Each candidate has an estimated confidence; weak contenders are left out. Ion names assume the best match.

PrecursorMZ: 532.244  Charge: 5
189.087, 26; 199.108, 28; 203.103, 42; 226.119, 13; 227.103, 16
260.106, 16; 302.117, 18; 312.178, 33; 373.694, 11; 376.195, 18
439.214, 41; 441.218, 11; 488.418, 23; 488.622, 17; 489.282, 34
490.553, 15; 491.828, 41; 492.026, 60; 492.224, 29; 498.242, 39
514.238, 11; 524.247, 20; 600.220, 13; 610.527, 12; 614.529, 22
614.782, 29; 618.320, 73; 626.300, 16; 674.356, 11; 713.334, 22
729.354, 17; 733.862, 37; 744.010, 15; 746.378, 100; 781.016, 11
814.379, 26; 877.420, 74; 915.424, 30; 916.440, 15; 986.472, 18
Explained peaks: 312.178 -> y2, 441.218 -> y3, 498.242 -> y4, 626.300 -> y5, 713.334 -> y6, 814.379 -> y7, 915.424 -> y8, 986.472 -> y9, 733.862 -> y13 2+, 491.828 -> y21 5+, 203.103 -> b2, 492.026 -> y21 5+ isotope, 492.224 -> y21 5+ 2nd isotope
Best match: TTPEDEEM[+15.9949]NKPVFHATTSQGEHR - 85%
Calculated monoisotopic mass: 2656.1824 Da
Intensity explained: 37%
Bond coverage: 10 of 22
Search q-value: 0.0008
From protein: Vitellogenin (RvY_01073-1, A0A1D1UL42)
Protein positions: 1117-1139
Precursor neutral mass: 2656.184 Da
Peptide ends: one end was not made by the enzyme
Order not fixed by the main ion series: P3-K10, P11-H14, H22-R23

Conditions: Organisms in this study: Ramazzottius varieornatus and Hypsibius exemplaris. The protease used was trypsin. MS/MS on Orbitrap Exploris 480, fragmentation by HCD.